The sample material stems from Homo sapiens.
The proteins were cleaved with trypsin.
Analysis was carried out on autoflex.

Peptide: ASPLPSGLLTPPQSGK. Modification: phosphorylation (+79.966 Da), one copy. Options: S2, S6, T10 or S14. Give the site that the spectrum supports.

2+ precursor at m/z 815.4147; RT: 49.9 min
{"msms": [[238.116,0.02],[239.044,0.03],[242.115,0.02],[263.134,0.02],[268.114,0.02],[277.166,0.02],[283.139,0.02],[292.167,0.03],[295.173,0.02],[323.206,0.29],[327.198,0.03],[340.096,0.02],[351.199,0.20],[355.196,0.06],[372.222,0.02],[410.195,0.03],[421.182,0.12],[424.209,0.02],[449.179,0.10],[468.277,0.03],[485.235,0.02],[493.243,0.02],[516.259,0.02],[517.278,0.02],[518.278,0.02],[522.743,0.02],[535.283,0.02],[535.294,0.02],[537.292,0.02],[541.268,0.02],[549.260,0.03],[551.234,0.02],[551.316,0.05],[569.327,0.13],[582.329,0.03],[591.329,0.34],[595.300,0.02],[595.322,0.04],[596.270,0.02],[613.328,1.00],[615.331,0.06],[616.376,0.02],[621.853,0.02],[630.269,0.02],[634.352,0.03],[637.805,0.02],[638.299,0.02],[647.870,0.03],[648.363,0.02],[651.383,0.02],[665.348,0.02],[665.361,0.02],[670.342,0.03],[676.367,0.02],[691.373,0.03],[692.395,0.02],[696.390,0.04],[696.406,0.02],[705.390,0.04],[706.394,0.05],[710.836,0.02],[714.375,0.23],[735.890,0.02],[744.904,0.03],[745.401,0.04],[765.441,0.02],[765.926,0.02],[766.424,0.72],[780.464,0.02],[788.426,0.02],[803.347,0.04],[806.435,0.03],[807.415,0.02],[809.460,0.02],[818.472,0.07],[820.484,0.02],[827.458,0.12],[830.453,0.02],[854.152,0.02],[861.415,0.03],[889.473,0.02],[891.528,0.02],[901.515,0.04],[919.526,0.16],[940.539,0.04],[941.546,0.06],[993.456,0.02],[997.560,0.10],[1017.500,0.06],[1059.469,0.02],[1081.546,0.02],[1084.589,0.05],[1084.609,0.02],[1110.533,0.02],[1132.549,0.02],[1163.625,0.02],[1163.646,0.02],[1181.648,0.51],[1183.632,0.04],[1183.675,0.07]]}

The residue carrying it is S2: AS(+79.97)PLPSGLLTPPQSGK. The site that agrees with b4 at 449.179, y12^2 at 591.329 and y12 at 1181.648 is S2 and not S6. The evidence from y12^2 at 591.329, y7 at 714.375 and y12 at 1181.648 fits S2 and not T10. y12^2 at 591.329, y6 at 613.328 and y12 at 1181.648 can be matched with the modification on S2, but not with it on S14.

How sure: 0.99
Matched peaks: 613.328 y6, 714.375 y7, 827.458 y8, 940.539 y9, 997.560 y10, 1084.609 y11, 1181.648 y12, 591.329 y12^2, 647.870 y13^2, 239.044 b2, 449.179 b4, 1017.500 b10, 595.322 y6-H2O, 1163.646 y12-H2O, 582.329 y12-H2O^2, 238.116 b3-H3PO4, 351.199 b4-H3PO4, 535.283 b6-H3PO4, 705.390 b8-H3PO4, 818.472 b9-H3PO4, 919.526 b10-H3PO4, 421.182 a4, 766.424 parent-H3PO4^2, 242.115 int. PSG, 355.196 int. LPSG, 468.277 int. PSGLL, 569.327 int. PSGLLT